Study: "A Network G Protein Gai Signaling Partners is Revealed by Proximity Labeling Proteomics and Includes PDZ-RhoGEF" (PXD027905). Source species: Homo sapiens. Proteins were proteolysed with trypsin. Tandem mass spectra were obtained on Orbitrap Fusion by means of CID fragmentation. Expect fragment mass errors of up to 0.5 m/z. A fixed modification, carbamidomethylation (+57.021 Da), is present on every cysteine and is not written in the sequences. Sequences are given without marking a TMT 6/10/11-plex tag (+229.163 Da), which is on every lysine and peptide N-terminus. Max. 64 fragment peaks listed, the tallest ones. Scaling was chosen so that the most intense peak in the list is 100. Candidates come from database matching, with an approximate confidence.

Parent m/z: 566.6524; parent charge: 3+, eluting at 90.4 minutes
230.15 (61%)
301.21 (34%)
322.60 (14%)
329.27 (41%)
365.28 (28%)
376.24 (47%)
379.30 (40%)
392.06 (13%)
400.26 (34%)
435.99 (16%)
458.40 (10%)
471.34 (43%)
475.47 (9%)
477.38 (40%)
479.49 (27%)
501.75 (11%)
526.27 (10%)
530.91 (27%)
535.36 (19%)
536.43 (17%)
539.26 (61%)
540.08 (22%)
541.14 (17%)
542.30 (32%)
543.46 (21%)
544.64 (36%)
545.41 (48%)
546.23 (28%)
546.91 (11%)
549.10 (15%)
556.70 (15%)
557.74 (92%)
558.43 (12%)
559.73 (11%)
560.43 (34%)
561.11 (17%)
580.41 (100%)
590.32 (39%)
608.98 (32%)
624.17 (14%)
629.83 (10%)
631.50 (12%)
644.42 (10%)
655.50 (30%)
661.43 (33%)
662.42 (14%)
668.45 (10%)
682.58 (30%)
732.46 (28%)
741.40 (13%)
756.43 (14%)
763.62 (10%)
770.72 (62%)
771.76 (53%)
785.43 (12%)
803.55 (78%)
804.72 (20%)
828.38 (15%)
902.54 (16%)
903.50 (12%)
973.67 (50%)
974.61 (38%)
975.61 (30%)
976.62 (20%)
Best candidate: KGLISSDGFCR
Match probability: 0.99
Modifications: only the fixed ones | Molecular formula: C68[13C]8H126N18[15N]2O21S | Explained intensity: 23% | Protein match: 1-phosphatidylinositol 4,5-bisphosphate phosphodiesterase beta-4 (PLCB4, Q15147) | Protein positions: 284-294 | Taxon: Homo sapiens
Peak labels: 580.41 b7++, 539.26 y4, 471.34 y8++, 379.30 b3++, 608.98 b8++, 682.58 b9++, 479.49 b5++, 540.08 y4 isotope, 435.99 b4++, 828.38 y7, 556.70 y10++, 741.40 y6, 644.42 b2